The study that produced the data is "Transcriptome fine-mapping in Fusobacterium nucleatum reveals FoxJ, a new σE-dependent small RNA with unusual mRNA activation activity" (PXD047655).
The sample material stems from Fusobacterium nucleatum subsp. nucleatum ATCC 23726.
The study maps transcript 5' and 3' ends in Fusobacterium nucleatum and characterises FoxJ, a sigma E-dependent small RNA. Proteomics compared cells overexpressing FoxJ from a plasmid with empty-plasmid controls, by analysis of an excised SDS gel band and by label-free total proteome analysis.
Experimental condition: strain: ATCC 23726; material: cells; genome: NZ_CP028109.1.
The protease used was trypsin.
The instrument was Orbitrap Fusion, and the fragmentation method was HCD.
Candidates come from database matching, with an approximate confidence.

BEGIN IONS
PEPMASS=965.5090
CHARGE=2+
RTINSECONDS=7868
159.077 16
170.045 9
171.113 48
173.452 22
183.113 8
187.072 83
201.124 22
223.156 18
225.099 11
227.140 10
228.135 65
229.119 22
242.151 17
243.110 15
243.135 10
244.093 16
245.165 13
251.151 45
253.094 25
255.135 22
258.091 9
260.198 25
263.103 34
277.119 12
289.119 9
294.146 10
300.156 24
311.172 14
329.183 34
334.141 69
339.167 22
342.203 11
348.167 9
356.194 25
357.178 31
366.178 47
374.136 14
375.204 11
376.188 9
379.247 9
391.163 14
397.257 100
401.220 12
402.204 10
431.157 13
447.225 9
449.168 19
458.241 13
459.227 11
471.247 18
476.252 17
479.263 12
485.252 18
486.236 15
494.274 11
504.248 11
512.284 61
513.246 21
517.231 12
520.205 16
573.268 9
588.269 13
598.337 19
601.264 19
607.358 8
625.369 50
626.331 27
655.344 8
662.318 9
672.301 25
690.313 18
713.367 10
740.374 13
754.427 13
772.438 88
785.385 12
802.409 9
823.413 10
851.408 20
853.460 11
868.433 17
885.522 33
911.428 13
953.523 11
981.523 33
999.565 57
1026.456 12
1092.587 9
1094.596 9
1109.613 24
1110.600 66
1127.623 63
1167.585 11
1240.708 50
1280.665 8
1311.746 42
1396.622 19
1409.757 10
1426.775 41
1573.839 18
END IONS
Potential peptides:
1. GLGEFDAIQNIFLDHLK | 0.99
Modified residues: none
Calculated mass: 1928.9996 Da
Share of listed intensity explained: 71%
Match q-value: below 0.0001
From protein: Cobalt chelatase (CbiK) (cbiK, D5REW9)
Residues: 245-261
Protein's organism: Fusobacterium nucleatum
Peak labels: 260.198 -> y2 | 397.257 -> y3 | 512.284 -> y4 | 625.369 -> y5 | 772.438 -> y6 | 885.522 -> y7 | 999.565 -> y8 | 1127.623 -> y9 | 1240.708 -> y10 | 1311.746 -> y11 | 1426.775 -> y12 | 1573.839 -> y13 | 171.113 -> b2 | 228.135 -> b3 | 357.178 -> b4 | 504.248 -> b5 | 690.313 -> b7 | 379.247 -> y3-H2O | 494.274 -> y4-H2O | 607.358 -> y5-H2O | 754.427 -> y6-H2O | 1109.613 -> y9-H2O | 1110.600 -> y9-NH3 | 1409.757 -> y12-NH3 | 339.167 -> b4-H2O | 486.236 -> b5-H2O | 601.264 -> b6-H2O | 672.301 -> b7-H2O | 785.385 -> b8-H2O | 329.183 -> a4 | 476.252 -> a5 | 662.318 -> a7 | 159.077 -> int(GE-CO) | 187.072 -> int(GE) | 223.156 -> int(HL-CO) | 225.099 -> int(DH-CO) | 242.151 -> int(IQ) | 243.110 -> int(QN) | 251.151 -> int(HL) | 253.094 -> int(DH) | 263.103 -> int(FD) | 277.119 -> int(EF) | 300.156 -> int(LGE) | 334.141 -> int(GEF) | 356.194 -> int(IQN) | 366.178 -> int(LDH) | 375.204 -> int(NIF) | 376.188 -> int(FLD) | 447.225 -> int(LGEF) | 449.168 -> int(GEFD) | 479.263 -> int(LDHL) | 513.246 -> int(FLDH)
Likely interfering peptide: DIIEIIDDDIVLQPC[+57.0215]IDSSTIC[+57.0215]STR [z=3] - 229.119 -> b2 | 342.203 -> b3 | 471.247 -> b4 | 911.428 -> y8 | 1026.456 -> y9 | 1396.622 -> y12